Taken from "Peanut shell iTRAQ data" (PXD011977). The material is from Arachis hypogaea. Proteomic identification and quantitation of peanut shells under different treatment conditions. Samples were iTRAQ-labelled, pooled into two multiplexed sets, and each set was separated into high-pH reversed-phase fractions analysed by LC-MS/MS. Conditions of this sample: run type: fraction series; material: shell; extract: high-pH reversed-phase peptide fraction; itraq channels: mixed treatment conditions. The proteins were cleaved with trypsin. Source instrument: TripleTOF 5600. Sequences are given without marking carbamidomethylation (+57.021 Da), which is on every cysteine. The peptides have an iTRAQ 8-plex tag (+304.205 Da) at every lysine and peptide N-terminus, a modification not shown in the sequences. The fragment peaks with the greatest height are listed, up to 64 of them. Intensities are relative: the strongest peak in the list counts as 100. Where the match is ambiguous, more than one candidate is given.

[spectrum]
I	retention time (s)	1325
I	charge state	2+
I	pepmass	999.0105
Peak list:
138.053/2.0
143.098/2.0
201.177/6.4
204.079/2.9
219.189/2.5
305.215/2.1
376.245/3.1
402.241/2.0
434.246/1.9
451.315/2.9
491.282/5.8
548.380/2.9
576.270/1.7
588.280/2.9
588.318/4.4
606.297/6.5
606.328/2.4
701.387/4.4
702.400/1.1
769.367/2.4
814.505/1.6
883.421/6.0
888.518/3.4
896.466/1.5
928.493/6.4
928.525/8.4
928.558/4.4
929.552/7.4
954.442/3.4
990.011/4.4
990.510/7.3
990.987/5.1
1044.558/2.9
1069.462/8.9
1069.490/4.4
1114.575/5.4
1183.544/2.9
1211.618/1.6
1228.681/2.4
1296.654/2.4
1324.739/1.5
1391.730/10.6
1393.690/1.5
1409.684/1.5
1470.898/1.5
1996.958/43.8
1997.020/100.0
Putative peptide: ADDYNAN(deam)NIIGENLR
Confidence: 0.99
Other possibilities: -
Elemental formula: C77[13C]7H133N24[15N]O31 | Calculated mass: 1995.9805 Da | Error: +13.0 ppm | Explained intensity: 24% | Cleavages seen: 10 of 14 | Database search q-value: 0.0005 | From protein: XS domain-containing protein (Ahy_A03g011363, A0A445DQL1) | Position in protein: 220-234 | Species: Arachis hypogaea | Observed mass: 1996.006 Da | Order taken from the database: N8-I9, G11-E12, N13-R15
Marked peaks: 1069.462 = b7 | 928.525 = y8 | 990.510 = precursor-H2O 2+ 13C | 606.297 = b3 | 883.421 = b5 | 491.282 = b2 | 1114.575 = y10 | 990.011 = precursor-H2O 2+ | 588.318 = y5 | 701.387 = y6 | 954.442 = b6 | 376.245 = b1 | 769.367 = b4 | 402.241 = y3 | 1211.618 = y11-NH3 | 1409.684 = b10